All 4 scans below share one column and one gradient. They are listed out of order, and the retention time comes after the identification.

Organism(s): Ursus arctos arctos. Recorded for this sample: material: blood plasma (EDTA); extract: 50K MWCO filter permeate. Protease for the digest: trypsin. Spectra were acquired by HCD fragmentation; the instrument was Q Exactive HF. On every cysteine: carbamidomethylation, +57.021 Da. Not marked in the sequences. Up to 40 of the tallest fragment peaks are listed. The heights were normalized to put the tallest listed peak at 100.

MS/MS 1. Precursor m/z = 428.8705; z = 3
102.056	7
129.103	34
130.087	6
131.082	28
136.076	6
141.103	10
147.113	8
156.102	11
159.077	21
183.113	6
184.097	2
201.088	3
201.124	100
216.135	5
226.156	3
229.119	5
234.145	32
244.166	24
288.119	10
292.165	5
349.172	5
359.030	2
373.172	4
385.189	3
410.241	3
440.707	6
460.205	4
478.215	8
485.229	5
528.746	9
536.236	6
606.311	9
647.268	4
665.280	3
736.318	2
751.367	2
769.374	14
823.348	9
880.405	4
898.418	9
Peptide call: DISAEYKEDSK
Reliability: very high, 99%
Labelled peaks: E immonium 102.056; y1-H2O 129.103; y1-NH3 130.087; int(SA-CO) 131.082; Y immonium 136.076; y1 147.113; int(SA) 159.077; int(AE) 201.088; a2 201.124; y2-H2O 216.135; b2 229.119; y2 234.145; int(SAE) 288.119; int(YK) 292.165; y3 349.172; int(KED) 373.172; y6²⁺ 385.189; y7-H2O²⁺ 440.707; y4-H2O 460.205; y4 478.215; y8²⁺ 485.229; y9²⁺ 528.746; int(YKED) 536.236; y5 606.311; y6-H2O 751.367; y6 769.374; y7-H2O 880.405; y7 898.418
Retention time: 18.9 min

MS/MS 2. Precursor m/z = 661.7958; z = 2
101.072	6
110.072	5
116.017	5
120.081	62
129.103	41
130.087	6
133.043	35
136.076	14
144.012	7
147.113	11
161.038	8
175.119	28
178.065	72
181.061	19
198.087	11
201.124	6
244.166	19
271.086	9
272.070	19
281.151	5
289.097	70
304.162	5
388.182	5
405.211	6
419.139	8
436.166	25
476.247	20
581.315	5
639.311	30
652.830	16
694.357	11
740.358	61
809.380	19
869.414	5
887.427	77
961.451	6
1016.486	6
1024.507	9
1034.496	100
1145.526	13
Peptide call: CQFFTYATER
Reliability: very high, 99%
Labelled peaks: Q immonium 101.072; F immonium 120.081; a1 133.043; Y immonium 136.076; y1 175.119; b2-H2O 271.086; b2-NH3 272.070; b2 289.097; y2 304.162; y3-NH3 388.182; y3 405.211; b3-NH3 419.139; b3 436.166; y4 476.247; y5 639.311; y6 740.358; y7-H2O 869.414; y7 887.427; y8-H2O 1016.486; y8 1034.496; y9-NH3 1145.526
Retention time: 28.2 min

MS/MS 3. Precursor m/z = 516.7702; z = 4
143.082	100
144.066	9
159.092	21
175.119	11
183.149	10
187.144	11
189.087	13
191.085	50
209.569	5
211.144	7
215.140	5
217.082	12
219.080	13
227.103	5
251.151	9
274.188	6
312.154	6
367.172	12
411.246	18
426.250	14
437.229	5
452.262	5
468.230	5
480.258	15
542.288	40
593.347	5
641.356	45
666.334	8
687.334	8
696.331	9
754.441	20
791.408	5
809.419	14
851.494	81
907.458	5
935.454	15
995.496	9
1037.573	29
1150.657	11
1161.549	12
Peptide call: SMDTITQHLWPLVMHVR
Reliability: very high, 99%
Labelled peaks: W immonium 159.092; y1 175.119; int(PL-CO) 183.149; int(TI-CO) 187.144; int(DT-CO) 189.087; a2 191.085; int(PL) 211.144; int(TI) 215.140; int(DT) 217.082; b2 219.080; int(HL) 251.151; y2 274.188; int(TQH) 367.172; y3 411.246; y7²⁺ 426.250; int(HLW) 437.229; int(ITQH) 480.258; y4 542.288; y5 641.356; y6 754.441; y7 851.494; y8 1037.573; y9 1150.657
Retention time: 41.7 min

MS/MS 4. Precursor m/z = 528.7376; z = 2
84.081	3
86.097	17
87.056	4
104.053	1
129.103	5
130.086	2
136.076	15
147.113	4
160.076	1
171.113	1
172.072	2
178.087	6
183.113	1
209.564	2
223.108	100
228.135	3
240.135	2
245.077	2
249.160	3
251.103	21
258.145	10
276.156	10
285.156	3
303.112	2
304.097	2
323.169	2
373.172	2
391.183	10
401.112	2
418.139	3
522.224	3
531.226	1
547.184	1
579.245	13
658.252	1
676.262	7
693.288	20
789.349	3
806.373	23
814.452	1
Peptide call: SYLNGMDEK
Reliability: very high, 99%
Labelled peaks: K-NH3 immonium 84.081; L/I immonium 86.097; N immonium 87.056; M immonium 104.053; y1-H2O 129.103; y1-NH3 130.086; Y immonium 136.076; y1 147.113; int(NG) 172.072; a2 223.108; int(LN) 228.135; int(DE) 245.077; b2 251.103; y2-H2O 258.145; y2 276.156; int(LNG) 285.156; int(NGM) 303.112; int(GMD) 304.097; y3-H2O 373.172; y3 391.183; int(NGMD) 418.139; y4 522.224; y5 579.245; y6-NH3 676.262; y6 693.288; y7-NH3 789.349; y7 806.373
Retention time: 22.2 min